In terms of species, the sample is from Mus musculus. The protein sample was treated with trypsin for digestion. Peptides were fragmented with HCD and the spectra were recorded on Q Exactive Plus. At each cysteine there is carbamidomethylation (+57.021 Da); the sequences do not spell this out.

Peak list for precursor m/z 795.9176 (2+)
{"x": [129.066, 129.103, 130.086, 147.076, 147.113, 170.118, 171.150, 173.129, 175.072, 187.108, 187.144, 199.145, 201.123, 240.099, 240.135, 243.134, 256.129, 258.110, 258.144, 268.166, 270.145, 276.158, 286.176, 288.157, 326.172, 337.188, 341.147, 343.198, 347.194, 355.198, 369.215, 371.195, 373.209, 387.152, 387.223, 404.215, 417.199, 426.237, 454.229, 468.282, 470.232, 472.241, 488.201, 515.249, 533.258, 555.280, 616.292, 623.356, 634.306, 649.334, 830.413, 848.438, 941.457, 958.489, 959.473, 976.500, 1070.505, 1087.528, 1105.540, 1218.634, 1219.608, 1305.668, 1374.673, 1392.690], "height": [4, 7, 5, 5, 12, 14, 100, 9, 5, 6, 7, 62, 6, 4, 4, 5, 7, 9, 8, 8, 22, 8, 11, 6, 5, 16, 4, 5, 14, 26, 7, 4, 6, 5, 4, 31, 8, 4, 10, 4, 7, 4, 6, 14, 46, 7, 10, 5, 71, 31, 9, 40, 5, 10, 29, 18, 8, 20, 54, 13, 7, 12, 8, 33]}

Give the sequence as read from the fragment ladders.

A precursor at m/z 795.9176 with charge 2+ means a neutral mass of 1589.821 Da.

y ions in order from the C-terminus, measured from water plus a proton (19.018):
y1 147.113: +128.095 = K
y2 276.158: +129.045 = E
y3 347.194: +71.036 = A
y4 404.215: +57.021 = G
y5 533.258: +129.043 = E
y6 634.306: +101.048 = T
y 848.438: +214.132 = a mass that would fit L/I + T
y 976.500: +128.062 = Q
y 1105.540: +129.040 = E
y 1218.634: +113.094 = L/I
y 1305.668: +87.034 = S
y 1392.690: +87.022 = S
Between the last y ion and the whole peptide (MH+): 198.14 = a gap consistent with V + V

The b-ion series, read from the N-terminus, with a start of 1.007 (one proton):
b2 199.145: +198.138 = a gap consistent with V + V
b3 286.176: +87.031 = S
b4 373.209: +87.033 = S

Result: [gap 198.138]SSLEQ[gap 214.132]TEGAEK, incomplete where a mass is shown. Mass does not tell L from I, so L stands for either.

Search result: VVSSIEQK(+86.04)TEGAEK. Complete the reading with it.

198.138 = VV (calculated 198.137)
214.132 = K(+86.04) (calculated 214.132)
The whole peptide comes to 1589.815 Da, against 1589.821 measured.

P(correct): 0.90
Peak labels: int. GA (129.07), y1-H2O (129.10), y1-NH3 (130.09), int. SS-CO (147.08), y1 (147.11), a2 (171.15), int. SI-CO (173.13), int. SS (175.07), int. VS (187.11), b2 (199.15), int. SI (201.12), int. EQ-H2O (240.10), int. IE (243.13), int. EQ (258.11), y2-H2O (258.14), b3-H2O (268.17), int. SSI-H2O (270.15), y2 (276.16), b3 (286.18), int. SSI (288.16), int. QK(+86.04) (343.20), y3 (347.19), b4-H2O (355.20), int. IEQ (371.20), b4 (373.21), int. EGAE (387.15), int. VSSI (387.22), y4 (404.22), int. SSIE (417.20), int. EQK(+86.04)-H2O (454.23), b5-H2O (468.28), int. EQK(+86.04) (472.24), y5-H2O (515.25), y5 (533.26), y6-H2O (616.29), y6 (634.31), b12-H2O++ (649.33), y7 (848.44), y8-H2O (958.49), y8-NH3 (959.47), y8 (976.50), y9-H2O (1087.53), y9 (1105.54), y10 (1218.63), y11 (1305.67), y12-H2O (1374.67), y12 (1392.69)